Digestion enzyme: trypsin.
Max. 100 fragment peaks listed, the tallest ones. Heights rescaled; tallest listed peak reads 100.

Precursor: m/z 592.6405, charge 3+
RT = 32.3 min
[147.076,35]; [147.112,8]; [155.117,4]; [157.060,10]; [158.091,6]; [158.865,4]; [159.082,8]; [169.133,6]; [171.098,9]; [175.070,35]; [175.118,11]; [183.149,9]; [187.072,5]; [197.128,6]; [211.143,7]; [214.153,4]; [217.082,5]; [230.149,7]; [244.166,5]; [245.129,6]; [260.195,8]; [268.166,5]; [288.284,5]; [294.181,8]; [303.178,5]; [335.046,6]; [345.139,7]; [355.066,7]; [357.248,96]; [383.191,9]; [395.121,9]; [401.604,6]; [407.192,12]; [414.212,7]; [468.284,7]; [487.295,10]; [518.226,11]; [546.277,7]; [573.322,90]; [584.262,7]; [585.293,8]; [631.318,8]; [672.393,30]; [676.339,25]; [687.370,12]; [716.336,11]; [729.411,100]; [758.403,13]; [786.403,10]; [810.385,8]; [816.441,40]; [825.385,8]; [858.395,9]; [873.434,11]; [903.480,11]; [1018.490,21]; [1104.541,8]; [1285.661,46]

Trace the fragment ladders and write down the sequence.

Precursor record: m/z 592.6405 | charge 3+ | neutral mass 1774.900 Da.

y series, read from the C-terminus, starting from water plus a proton (19.018):
y1 147.112: +128.094 = K
y2 260.195: +113.083 = L/I
y3 357.248: +97.053 = P
y5 573.322: +216.074 = a mass that would fit C + L/I, or D + T, or E + S
y6 672.393: +99.071 = V
y7 729.411: +57.018 = G
y8 816.441: +87.030 = S
y9 903.480: +87.039 = S
y10 1018.490: +115.010 = D
y(n) 1285.661: +267.171 = residues left unassigned
From the last y ion to the intact peptide (MH+): 490.25 = residues left unassigned

Stepping through the b ions from the N-terminus, beginning from a proton (1.007):
b2 175.070: +174.063 = a mass that would fit A + C, or S + S
b(n) 687.370: +512.300 = residues left unassigned
b(n) 758.403: +71.033 = A
b(n) 873.434: +115.031 = D

From b 175.070, y 1285.661 and the neutral mass: 316.18 = residues left unassigned
From b 687.370, y 1285.661 and the neutral mass: 196.12 = a mass that would fit P + V

Combined: [174.063 Da][316.18 Da][196.12 Da]ADSSGV[216.074 Da]PLK. These steps give only the mass of each gap. L stands for leucine or isoleucine, which have the same mass.

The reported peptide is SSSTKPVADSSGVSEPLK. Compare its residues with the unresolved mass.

The gap of 174.063 is SS, calculated 174.064.
The gap of 316.18 is STK, calculated 316.175.
The gap of 196.12 is PV, calculated 196.121.
The gap of 216.074 is SE, calculated 216.075.
Peptide mass: 1774.895 Da (calculated).

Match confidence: very high, 99%
Peak annotations:
- y7, 729.41
- y3, 357.25
- y5, 573.32
- y13, 1285.66
- y8, 816.44
- b2, 175.07
- a2, 147.08
- y6, 672.39
- y10, 1018.49
- b8, 758.40
- b7, 687.37
- b9, 873.43
- y9, 903.48
- b2-H2O, 157.06
- int PVAD, 383.19
- int PL-CO, 183.15
- y2, 260.20
- y1, 147.11
- int TK, 230.15
- b4-H2O, 345.14
- y4-H2O, 468.28
- int PL, 211.14
- int PV-CO, 169.13
- int PV, 197.13
- int AD, 187.07
- int PVA, 268.17
- int SE, 217.08